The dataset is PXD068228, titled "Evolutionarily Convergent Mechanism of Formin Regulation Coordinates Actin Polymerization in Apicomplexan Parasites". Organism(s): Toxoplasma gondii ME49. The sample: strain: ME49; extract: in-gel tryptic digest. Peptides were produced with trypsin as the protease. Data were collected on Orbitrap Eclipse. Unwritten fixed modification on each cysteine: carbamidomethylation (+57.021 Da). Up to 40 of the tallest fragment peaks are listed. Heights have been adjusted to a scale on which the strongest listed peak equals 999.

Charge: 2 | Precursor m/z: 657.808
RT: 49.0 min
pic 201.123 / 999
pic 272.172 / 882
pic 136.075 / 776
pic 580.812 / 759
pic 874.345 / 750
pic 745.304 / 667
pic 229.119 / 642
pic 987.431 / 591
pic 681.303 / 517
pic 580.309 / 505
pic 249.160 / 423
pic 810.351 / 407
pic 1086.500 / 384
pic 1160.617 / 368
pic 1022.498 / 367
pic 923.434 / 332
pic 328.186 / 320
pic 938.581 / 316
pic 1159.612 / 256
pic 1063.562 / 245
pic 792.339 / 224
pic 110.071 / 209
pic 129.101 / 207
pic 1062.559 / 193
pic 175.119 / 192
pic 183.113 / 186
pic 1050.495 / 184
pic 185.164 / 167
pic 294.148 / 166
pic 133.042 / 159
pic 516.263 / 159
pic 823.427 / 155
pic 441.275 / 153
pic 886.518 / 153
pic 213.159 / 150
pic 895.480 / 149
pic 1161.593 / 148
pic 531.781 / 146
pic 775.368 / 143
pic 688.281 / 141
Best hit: EVVLEGSCFM(+15.99)K
Estimated confidence: high
Modified residues: oxidation on M10
Chemical formula: C56H91N13O19S2
Calculated mass: 1313.5996 Da
Species: Toxoplasma gondii
Matched peaks:
pic 201.123 / 999 "a2"
pic 272.172 / 882 "?"
pic 136.075 / 776 "?"
pic 580.812 / 759 "?"
pic 874.345 / 750 "y7"
pic 745.304 / 667 "y6"
pic 229.119 / 642 "b2"
pic 987.431 / 591 "y8"
pic 681.303 / 517 "y6-CH4SO"
pic 580.309 / 505 "?"
pic 249.160 / 423 "?"
pic 810.351 / 407 "y7-CH4SO"
pic 1086.500 / 384 "y9"
pic 1160.617 / 368 "?"
pic 1022.498 / 367 "y9-CH4SO"
pic 923.434 / 332 "y8-CH4SO"
pic 328.186 / 320 "b3"
pic 938.581 / 316 "?"
pic 1159.612 / 256 "?"
pic 1063.562 / 245 "?"
pic 792.339 / 224 "?"
pic 110.071 / 209 "?"
pic 129.101 / 207 "y1-H2O"
pic 1062.559 / 193 "?"
pic 175.119 / 192 "?"
pic 183.113 / 186 "?"
pic 1050.495 / 184 "?"
pic 185.164 / 167 "?"
pic 294.148 / 166 "y2"
pic 133.042 / 159 "imm. C(cam)"
pic 516.263 / 159 "?"
pic 823.427 / 155 "?"
pic 441.275 / 153 "b4"
pic 886.518 / 153 "?"
pic 213.159 / 150 "?"
pic 895.480 / 149 "?"
pic 1161.593 / 148 "?"
pic 531.781 / 146 "?"
pic 775.368 / 143 "?"
pic 688.281 / 141 "y5"